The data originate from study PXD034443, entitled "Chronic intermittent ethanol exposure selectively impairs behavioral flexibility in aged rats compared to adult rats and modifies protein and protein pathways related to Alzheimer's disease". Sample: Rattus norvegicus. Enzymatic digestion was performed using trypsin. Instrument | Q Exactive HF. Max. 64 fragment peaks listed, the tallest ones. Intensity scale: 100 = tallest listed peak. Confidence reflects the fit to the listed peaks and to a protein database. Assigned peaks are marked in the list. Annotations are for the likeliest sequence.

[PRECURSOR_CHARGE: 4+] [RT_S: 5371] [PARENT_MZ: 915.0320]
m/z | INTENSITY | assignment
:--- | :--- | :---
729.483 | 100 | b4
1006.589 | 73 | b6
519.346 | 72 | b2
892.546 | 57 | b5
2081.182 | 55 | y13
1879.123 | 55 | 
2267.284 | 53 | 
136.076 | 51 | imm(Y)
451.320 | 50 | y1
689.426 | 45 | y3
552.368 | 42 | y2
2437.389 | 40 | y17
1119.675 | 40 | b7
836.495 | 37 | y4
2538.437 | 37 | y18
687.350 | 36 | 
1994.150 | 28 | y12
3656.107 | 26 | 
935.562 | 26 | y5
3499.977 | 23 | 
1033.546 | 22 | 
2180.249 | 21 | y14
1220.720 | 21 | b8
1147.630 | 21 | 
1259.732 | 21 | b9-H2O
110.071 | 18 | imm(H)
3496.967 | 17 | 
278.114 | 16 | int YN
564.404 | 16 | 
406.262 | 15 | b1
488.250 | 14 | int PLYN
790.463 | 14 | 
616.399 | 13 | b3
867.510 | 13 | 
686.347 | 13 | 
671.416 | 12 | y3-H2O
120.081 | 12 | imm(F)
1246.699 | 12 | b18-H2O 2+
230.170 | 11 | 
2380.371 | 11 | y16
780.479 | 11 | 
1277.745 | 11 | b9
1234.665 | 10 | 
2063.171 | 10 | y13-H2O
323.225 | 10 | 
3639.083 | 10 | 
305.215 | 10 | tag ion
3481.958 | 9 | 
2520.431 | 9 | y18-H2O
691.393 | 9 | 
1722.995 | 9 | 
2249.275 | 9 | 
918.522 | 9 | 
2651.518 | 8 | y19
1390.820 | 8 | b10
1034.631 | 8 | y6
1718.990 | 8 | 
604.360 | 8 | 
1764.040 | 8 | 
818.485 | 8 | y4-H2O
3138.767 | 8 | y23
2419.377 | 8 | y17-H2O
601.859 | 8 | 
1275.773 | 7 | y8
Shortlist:
- (+304.21)-TIPLYNLTGLSVSNGK(+304.21)DQLVVFHTK(+304.21) | 0.99
Chemical formula: C149[13C]21H277N35[15N]6O46 | Calculated monoisotopic mass: 3656.1123 Da | Precursor error: -3.7 ppm | Explained intensity: 70% | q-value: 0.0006 | Protein: Unconventional myosin-Id (Myo1d, Q63357) | Species: Rattus norvegicus
Likely co-fragmented peptide: (+304.21)-LGESVQDLSSFDEYSSELK(+304.21)/3 at m/z 914.47, with y2 564.40, b3 604.36, b4 691.39, y4 780.48, b5 790.46, y5 867.51, b6 918.52, b7 1033.55